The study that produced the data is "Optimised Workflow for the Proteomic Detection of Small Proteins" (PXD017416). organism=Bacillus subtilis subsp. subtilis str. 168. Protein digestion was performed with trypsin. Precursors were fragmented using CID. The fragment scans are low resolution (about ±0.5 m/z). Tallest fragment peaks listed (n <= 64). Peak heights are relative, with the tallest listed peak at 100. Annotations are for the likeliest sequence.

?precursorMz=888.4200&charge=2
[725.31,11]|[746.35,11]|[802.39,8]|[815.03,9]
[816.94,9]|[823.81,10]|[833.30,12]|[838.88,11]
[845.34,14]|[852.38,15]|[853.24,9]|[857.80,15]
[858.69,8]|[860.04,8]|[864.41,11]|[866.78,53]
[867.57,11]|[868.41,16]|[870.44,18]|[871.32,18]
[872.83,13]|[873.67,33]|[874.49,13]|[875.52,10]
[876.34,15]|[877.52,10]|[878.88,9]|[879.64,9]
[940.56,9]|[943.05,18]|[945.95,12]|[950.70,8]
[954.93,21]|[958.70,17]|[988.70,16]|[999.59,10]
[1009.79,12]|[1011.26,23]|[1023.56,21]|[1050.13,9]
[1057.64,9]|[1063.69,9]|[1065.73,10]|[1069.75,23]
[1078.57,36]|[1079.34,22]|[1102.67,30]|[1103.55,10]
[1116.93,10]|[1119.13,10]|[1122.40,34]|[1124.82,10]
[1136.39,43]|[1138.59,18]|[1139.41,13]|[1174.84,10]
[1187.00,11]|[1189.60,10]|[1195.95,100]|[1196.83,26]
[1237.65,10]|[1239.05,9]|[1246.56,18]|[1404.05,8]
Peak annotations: -
What it could be: no peptide assigned